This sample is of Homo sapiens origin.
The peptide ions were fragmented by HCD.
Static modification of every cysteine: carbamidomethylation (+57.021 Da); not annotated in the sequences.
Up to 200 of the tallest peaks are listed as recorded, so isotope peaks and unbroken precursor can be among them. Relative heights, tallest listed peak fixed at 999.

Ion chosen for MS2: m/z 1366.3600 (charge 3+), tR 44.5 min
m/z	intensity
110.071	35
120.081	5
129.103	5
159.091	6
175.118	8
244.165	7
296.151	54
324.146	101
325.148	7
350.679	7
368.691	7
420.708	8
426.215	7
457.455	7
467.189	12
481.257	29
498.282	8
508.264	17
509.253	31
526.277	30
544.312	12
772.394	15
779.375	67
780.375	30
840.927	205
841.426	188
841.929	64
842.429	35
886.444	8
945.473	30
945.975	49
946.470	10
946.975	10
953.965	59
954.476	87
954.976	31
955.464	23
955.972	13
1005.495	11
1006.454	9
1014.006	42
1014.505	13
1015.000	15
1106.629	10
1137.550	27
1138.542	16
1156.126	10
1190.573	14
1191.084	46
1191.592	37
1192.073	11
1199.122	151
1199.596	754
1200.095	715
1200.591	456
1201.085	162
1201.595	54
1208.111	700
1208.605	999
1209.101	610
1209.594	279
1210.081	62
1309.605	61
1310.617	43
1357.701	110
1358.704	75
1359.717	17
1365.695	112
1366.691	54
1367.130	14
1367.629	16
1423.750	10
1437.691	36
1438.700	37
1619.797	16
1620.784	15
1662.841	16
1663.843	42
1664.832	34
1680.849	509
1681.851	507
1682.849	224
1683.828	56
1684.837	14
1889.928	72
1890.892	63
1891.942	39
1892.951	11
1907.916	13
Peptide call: (ac)-EPTVIDEIRNGPYRQLFHPEQLITGKEDAANNYAR [tentative]
Neutral mass: 4096.058 Da
Interpreted peaks: 175.118: y1, 779.375: y7, 1309.605: y12, 1663.843: y15, 1889.928: y17, 945.473: y17++, 1014.006: y18++, 1208.111: y21++, 1190.573: y11-H2O, 1005.495: y18-NH3++, 1199.122: y21-H2O++, 1199.596: y21-NH3++, 526.277: int QLFH, 110.071: immonium H, 120.081: immonium F, 780.375: y7 M+1, 945.975: y17++ M+1, 946.470: y17++ M+2, 946.975: y17++ M+3, 1014.505: y18++ M+1, 1015.000: y18++ M+2, 1200.095: y21-NH3++ M+1, 1200.591: y21-NH3++ M+2, 1201.085: y21-NH3++ M+3, 1208.605: y21++ M+1, 1209.101: y21++ M+2, 1209.594: y21++ M+3, 1310.617: y12 M+1, 1664.832: y15 M+1